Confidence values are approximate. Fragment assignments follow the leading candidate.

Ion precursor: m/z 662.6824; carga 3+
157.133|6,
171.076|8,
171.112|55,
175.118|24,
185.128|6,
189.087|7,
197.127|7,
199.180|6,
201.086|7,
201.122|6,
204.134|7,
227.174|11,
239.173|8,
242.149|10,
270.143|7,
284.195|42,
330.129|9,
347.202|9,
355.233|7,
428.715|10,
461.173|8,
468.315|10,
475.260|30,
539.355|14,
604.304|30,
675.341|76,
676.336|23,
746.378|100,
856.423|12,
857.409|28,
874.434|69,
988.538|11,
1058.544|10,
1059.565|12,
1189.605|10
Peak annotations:
int. LA-CO	157.133
b2	171.112
y1	175.118
int. LA	185.128
int. LL-CO	199.180
int. EA	201.086
int. LL	227.174
int. IQ	242.149
b3	284.195
int. EEA	330.129
y3	347.202
y8-H2O^2+	428.715
b5	468.315
y4	475.260
b6	539.355
y5	604.304
y6	675.341
y7	746.378
y8-H2O	856.423
y8-NH3	857.409
y8	874.434
y10	1058.544
Likeliest peptide: AVLLAAMEEAIQAAEQTAR, probability 0.99
Mass error: +0.1 ppm
Bonds covered: 12 of 18
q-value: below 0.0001
Organism: Pseudomonas aeruginosa

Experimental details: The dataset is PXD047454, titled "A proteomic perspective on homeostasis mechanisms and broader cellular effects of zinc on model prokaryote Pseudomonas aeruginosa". Sample species: Pseudomonas aeruginosa PAO1. Proteomic study of how zinc availability affects Pseudomonas aeruginosa, comparing cultures grown in M9 minimal medium with or without 14.2 µM added Zn2+. Strain MPAO1 and a cntM knockout unable to make the zinc-complexing metabolite pseudopaline were used, with biological triplicates analysed by both DDA and DIA. The enzyme used for digestion was trypsin. Mass spectrometer: Q Exactive.